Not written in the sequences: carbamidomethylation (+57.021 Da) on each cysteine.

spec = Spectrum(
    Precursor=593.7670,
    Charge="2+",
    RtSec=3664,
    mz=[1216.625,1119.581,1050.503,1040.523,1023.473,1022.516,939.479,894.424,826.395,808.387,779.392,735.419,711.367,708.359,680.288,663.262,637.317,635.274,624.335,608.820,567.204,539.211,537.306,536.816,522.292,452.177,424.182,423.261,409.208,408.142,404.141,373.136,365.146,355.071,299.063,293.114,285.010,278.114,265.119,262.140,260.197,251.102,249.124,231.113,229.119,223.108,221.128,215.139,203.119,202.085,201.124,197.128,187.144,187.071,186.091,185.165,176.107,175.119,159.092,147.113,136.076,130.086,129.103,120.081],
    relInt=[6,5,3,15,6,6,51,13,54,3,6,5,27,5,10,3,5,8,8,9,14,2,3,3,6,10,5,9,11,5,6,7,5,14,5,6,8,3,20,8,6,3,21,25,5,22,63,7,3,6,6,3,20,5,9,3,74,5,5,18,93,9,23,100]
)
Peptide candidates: {"YEDAADLFDK": 0.99}
Error: +0.4 ppm; Explained intensity: 37%; Backbone bonds with an ion: 9 of 9; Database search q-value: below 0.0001; Source protein: Uncharacterized protein (LOC101266422, A0A3Q7HNC6); Position in protein: 29-38; Organism: Solanum lycopersicum; Precursor neutral mass: 1185.519 Da; Order not fixed by the main ion series: none
Peak identities:
| m/z | ion |
|---|---|
| 147.11 | y1 |
| 262.14 | y2 |
| 409.21 | y3 |
| 522.29 | y4 |
| 637.32 | y5 |
| 708.36 | y6 |
| 779.39 | y7 |
| 894.42 | y8 |
| 1023.47 | y9 |
| 293.11 | b2 |
| 408.14 | b3 |
| 129.10 | y1-H2O |
| 130.09 | y1-NH3 |
| 265.12 | a2 |
| 373.14 | int DAAD |
| 120.08 | F immonium |
| 136.08 | Y immonium |

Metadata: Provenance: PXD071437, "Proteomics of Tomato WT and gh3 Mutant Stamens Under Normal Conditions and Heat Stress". Source species: Solanum lycopersicum. Conditions of this sample: strain: Micro-Tom; material: stamens from 10 mm floral buds. Enzymatic digestion was performed using trypsin. Instrument for these spectra: Q Exactive.